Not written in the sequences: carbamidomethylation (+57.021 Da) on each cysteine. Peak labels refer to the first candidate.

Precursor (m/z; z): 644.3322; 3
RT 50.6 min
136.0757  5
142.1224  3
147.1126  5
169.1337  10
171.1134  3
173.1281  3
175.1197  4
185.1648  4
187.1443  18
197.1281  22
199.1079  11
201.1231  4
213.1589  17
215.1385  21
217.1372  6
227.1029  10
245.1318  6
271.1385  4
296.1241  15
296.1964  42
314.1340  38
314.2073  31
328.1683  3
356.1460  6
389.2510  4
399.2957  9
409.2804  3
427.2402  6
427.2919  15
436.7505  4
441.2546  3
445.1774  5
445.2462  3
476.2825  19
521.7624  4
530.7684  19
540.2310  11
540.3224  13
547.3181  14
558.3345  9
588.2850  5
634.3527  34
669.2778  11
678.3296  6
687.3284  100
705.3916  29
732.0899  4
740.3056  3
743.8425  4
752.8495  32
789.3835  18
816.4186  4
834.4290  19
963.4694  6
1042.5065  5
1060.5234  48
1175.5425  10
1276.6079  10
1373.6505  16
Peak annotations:
147.1126	y1
389.2510	y2
476.2825	y3
547.3181	y4
634.3527	y5
705.3916	y6
834.4290	y7
963.4694	y8
1060.5234	y9
530.7684	y9^2
1175.5425	y10
588.2850	y10^2
1276.6079	y11
1373.6505	y12
687.3284	y12^2
752.8495	y13^2
215.1385	b2
314.2073	b3
427.2919	b4
558.3345	b5
816.4186	y7-H2O
1042.5065	y9-H2O
521.7624	y9-H2O^2
678.3296	y12-H2O^2
743.8425	y13-H2O^2
197.1281	b2-H2O
296.1964	b3-H2O
409.2804	b4-H2O
540.3224	b5-H2O
187.1443	a2
399.2957	a4
171.1134	PT-CO internal
173.1281	TV-CO internal
185.1648	VL-CO internal
199.1079	PT internal
201.1231	TV internal
213.1589	VL internal
217.1372	LM-CO internal
227.1029	PE internal
245.1318	LM internal
296.1241	PTD-H2O internal
314.1340	PTD internal
356.1460	PEE internal
441.2546	VLMP internal
445.1774	MPTD internal
445.2462	TVLM internal
540.2310	PTDPE internal
Potential peptides:
  LTVLMPTDPEEASASK[+114.0429]K	99%
Elemental formula: C82H139N21O30S; Calculated mass: 1929.9717 Da; Error: +1.6 ppm; Bonds covered: 15 of 16; Protein match: Protein mono-ADP-ribosyltransferase PARP14 (Parp14, Q2EMV9); Species: Mus musculus; Precursor neutral mass: 1929.975 Da; Order taken from the database: L1-T2

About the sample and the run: The sample originates from Mus musculus. Recorded for this sample: material: macrophages; treatment: lipopolysaccharide; extract: K-ε-GG ubiquitin remnant peptide enrichment. Enzymatic digestion was performed using trypsin. Instrument and fragmentation method: Q Exactive, HCD.